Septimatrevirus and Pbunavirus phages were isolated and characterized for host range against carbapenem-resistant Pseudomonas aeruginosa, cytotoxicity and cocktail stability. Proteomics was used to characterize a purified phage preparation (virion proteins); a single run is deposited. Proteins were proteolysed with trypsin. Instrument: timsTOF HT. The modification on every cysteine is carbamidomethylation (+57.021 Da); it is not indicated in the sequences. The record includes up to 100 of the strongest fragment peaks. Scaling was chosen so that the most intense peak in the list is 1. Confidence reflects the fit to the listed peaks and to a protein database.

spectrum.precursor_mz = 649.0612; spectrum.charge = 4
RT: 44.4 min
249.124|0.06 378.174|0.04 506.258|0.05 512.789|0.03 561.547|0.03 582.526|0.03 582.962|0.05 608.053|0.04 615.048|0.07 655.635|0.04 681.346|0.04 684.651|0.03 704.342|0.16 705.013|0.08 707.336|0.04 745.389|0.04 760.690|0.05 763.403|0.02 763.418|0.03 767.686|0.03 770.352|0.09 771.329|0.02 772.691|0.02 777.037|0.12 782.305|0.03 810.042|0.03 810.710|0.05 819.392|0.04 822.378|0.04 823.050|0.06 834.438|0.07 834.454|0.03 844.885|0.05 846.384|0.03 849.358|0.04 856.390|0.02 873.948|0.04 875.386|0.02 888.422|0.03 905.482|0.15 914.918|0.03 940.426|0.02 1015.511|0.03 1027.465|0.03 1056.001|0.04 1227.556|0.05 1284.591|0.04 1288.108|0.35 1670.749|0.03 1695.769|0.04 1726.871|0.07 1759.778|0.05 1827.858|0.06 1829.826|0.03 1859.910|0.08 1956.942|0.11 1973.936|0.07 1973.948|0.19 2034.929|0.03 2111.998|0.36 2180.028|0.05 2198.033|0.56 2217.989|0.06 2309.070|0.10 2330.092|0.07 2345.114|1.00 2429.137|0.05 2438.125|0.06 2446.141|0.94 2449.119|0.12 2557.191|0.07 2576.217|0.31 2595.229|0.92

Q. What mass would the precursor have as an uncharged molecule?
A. Using (m/z − 1.00728) × 4, the mass is 2592.216 Da.

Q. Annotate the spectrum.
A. b2 249.124; b3-H2O 378.174; y4 506.258; y18+++ 704.342; y6-H2O 745.389; y6 763.403; y7 834.454; b14++ 844.885; b7 849.358; y8 905.482; y18++ 1056.001; b14-H2O 1670.749; y15-H2O 1726.871; b15 1759.778; y16 1859.910; y17-NH3 1956.942; y17 1973.948; y19-H2O 2180.028; y19 2198.033; y20 2345.114; b21-H2O 2429.137; y21 2446.141

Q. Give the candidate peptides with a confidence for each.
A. FTFSHNDNNRPTQEAATRPFDK
Certainty: near certain
Other contenders: none

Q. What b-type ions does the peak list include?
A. b2, b7, b14 and b15.

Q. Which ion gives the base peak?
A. The ion at m/z 2345.114 is y20, corresponding to the last 20 residues (FSHNDNNRPTQEAATRPFDK), charge 1+.

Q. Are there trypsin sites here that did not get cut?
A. Missed sites: 0.

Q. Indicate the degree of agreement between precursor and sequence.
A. +2.0 ppm, based on a calculated m/z of 649.0599.